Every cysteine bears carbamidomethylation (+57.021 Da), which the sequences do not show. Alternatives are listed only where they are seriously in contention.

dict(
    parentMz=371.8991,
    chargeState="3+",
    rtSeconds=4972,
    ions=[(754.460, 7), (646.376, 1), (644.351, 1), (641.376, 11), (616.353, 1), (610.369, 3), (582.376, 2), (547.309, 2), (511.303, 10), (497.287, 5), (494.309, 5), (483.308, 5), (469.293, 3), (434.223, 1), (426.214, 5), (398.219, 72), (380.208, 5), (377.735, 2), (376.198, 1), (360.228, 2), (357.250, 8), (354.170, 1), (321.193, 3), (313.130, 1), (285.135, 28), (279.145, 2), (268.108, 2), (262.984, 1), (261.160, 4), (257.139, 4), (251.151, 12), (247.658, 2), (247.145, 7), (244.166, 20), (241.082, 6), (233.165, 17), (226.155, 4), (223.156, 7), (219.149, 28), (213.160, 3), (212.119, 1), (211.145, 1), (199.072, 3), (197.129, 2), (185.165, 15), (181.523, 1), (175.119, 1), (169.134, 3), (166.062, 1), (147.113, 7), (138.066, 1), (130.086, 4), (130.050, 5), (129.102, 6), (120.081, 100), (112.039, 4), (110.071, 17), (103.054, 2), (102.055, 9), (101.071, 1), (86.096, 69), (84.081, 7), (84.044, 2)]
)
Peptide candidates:
1) LFVIFHLPK [99%]
Modifications: none | Elemental formula: C58H88N12O10 | Monoisotopic mass: 1112.6746 Da | Precursor error: +0.7 ppm | Intensity explained: 85% | Neutral mass: 1112.675 Da | Residues the ladder does not order: L1-F2
Peak assignments:
ion	m/z
imm(K-NH3)	84.081
imm(L/I)	86.096
imm(H)	110.071
imm(F)	120.081
y1-H2O	129.102
y1-NH3	130.086
y1	147.113
int. VI-CO	185.165
int. LP	211.145
int. VI	213.160
int. FV-CO	219.149
int. HL-CO	223.156
y2-H2O	226.155
a2	233.165
y2	244.166
int. FV	247.145
y4++	247.658
int. HL	251.151
int. FH-CO	257.139
b2	261.160
int. FH	285.135
y5++	321.193
y3	357.250
b3	360.228
y6++	377.735
int. IFH	398.219
y4	494.309
int. VIFH	497.287
int. IFHL	511.303
y5	641.376
y6	754.460

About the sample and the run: The sample is from Toxoplasma gondii ME49. The sample: strain: ME49; extract: in-gel tryptic digest. Digestion of the proteins employed trypsin. MS/MS acquired on Orbitrap Eclipse.